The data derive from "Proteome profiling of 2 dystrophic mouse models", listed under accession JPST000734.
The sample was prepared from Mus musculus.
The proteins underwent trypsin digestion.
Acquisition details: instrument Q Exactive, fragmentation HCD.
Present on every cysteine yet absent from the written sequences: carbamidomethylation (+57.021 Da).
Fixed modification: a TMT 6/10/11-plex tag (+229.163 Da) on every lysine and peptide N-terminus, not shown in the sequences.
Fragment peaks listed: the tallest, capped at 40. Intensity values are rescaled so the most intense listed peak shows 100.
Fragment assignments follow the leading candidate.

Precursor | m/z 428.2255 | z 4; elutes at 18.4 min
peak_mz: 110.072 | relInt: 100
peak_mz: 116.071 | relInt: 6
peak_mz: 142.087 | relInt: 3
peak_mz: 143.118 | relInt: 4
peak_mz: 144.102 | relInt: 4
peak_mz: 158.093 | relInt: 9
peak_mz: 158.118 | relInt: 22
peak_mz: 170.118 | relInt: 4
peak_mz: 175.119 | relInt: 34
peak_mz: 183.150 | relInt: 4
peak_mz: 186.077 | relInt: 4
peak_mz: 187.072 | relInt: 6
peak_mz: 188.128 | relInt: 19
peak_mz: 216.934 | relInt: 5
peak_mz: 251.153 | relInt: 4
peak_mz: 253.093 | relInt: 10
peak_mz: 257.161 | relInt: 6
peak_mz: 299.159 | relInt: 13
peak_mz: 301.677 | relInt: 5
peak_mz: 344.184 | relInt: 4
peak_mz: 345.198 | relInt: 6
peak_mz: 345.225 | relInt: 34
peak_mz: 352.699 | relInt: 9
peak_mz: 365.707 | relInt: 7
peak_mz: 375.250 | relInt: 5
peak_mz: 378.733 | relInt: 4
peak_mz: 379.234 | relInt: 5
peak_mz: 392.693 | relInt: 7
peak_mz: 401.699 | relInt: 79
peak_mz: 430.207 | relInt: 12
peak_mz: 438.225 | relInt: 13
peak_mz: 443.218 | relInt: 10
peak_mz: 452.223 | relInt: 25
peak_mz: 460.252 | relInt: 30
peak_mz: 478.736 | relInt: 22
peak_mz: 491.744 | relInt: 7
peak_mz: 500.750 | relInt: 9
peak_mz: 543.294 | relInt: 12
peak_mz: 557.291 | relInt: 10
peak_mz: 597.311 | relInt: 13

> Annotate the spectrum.
imm. H: 110.07
b5²⁺: 401.70
y1: 175.12
y3: 345.23
y4: 460.25
b6²⁺: 452.22
y5: 597.31
y5²⁺: 299.16
int HD: 253.09
b8²⁺: 557.29
y1-NH3: 158.09
b7²⁺: 500.75
b7-H2O²⁺: 491.74
b5-H2O²⁺: 392.69
b1: 345.20
int EG: 187.07
y2-NH3: 257.16
b2²⁺: 251.15
b4²⁺: 344.18

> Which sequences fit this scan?
DREGDTPLHDAVR - very strong, 99%

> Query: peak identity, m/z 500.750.
The m/z 500.750 peak is b7²⁺, meaning the first 7 residues (DREGDTP), charge 2+.